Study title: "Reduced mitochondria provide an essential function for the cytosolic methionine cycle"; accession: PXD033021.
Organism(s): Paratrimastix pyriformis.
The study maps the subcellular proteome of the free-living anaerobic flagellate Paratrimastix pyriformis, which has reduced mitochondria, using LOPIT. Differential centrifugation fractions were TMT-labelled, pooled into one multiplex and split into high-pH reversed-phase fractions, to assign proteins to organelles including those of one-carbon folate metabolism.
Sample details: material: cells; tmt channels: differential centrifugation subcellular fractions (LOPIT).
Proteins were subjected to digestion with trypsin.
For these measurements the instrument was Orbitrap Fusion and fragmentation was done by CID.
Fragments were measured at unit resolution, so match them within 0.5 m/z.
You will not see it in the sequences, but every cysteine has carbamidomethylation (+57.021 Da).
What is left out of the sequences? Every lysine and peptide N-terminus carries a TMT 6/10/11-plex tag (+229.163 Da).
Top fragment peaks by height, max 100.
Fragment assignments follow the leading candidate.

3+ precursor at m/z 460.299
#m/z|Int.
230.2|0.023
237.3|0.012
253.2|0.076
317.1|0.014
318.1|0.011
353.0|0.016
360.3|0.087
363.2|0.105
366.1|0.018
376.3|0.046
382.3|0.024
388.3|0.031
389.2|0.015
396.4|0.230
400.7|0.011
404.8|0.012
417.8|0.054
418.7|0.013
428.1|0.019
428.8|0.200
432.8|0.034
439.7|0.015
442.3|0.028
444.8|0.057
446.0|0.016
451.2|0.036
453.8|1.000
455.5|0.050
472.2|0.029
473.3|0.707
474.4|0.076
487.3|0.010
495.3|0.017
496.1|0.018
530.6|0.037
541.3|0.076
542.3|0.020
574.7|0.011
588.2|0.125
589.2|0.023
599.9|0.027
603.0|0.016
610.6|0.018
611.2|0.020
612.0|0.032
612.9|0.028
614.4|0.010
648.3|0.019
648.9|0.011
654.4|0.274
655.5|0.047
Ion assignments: 376.3 = y1 +K; 473.3 = y2 +P; 588.2 = y3 +D; 363.2 = y4 2+ +H; 541.3 = b3 +VVL; 654.4 = b4 +L; 396.4 = b5 2+ +H; 453.8 = b6 2+ +D; 474.4 = y2 iso1; 542.3 = b3 iso1; 589.2 = y3 iso1; 655.5 = b4 iso1
Top hit: VVLLHDPK
Probability correct: 99%
PTMs: only the fixed ones
Molecular formula: C59[13C]8H113N13[15N]2O15
Calculated mass: 1377.8750 Da
Share of listed intensity explained: 70%
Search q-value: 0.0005
Protein match: Calcineurin-like phosphoesterase domain-containing protein (PAPYR_4980, A0ABQ8UIX6)
Position in protein: 328-335
Neutral mass: 1377.875 Da
Stretches of unproven order: V1-L3